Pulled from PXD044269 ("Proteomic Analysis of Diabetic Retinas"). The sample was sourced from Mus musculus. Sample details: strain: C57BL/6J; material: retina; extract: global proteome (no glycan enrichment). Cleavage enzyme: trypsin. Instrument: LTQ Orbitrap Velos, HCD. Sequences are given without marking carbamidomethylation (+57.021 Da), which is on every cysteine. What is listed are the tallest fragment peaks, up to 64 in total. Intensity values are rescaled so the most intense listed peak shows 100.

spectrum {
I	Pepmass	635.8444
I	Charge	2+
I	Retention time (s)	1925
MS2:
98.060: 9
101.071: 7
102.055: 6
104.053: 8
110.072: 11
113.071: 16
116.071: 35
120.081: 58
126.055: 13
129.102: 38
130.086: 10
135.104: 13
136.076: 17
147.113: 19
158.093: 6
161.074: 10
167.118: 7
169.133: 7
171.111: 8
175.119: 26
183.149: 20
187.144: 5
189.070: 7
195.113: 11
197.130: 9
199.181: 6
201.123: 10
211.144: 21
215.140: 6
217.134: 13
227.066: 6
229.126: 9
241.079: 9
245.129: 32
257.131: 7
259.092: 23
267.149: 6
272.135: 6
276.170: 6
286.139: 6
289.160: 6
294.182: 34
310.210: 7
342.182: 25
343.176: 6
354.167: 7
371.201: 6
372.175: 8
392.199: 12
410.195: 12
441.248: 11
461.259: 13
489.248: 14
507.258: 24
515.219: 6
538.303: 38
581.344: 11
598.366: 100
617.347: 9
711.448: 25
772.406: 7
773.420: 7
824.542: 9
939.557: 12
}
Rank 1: GME[+14.0157]DLIPLVNR
Estimated probability: 90%
Competing matches: none in contention
Modified residues: methylation on E3; Chemical formula: C55H95N15O17S; Theoretical neutral mass: 1269.6751 Da; Precursor mass error: -0.7 ppm; Intensity explained: 27%; Bonds covered: 7 of 10; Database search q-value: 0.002; Residues whose order the peaks leave open: G1-M2, P7-V9
Identified fragments: {"104.053": "imm(M)", "158.093": "y1-NH3", "161.074": "a2", "175.119": "y1", "189.070": "b2", "272.135": "y2-NH3", "289.160": "y2", "310.210": "int PLV", "354.167": "int E[+14.0157]DL-H2O", "371.201": "y3-NH3", "372.175": "int E[+14.0157]DL", "581.344": "y5-NH3", "598.366": "y5", "711.448": "y6", "824.542": "y7", "939.557": "y8"}